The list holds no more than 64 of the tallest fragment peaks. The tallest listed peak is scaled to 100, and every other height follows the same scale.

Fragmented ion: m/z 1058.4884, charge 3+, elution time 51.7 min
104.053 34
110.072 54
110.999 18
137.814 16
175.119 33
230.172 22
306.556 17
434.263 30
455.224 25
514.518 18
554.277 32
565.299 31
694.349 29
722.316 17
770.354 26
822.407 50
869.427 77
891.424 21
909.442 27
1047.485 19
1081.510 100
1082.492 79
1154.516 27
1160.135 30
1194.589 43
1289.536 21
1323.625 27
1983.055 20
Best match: (+304.21)-EMEQSMNMLNSNHELPDVSEFMTR [confident, 99%]
Elemental formula: C125[13C]7H210N34[15N]2O46S4
Calculated monoisotopic mass: 3172.4258 Da
Matched intensity: 68%
Bonds covered: 13 of 23
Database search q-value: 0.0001
Order not fixed by the main ion series: M6-N7, M8-H13, P16-D17, S19-E20, F21-T23
Marked peaks: y1+ (175.119), y4+ (554.277), y6+ (770.354), y7+ (869.427), y9+ (1081.510), y10+ (1194.589), y11+ (1323.625), b1+ (434.263), b2+ (565.299), b3+ (694.349), b4+ (822.407), b5+ (909.442), b7+ (1154.516), b5-H2O+ (891.424), M immonium (104.053), H immonium (110.072)

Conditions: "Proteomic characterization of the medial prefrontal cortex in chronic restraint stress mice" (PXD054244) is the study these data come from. Organism of origin: Mus musculus. Sample conditions: material: medial prefrontal cortex. Proteins were proteolysed with trypsin. The mass spectrometer used for acquisition was Orbitrap Fusion Lumos.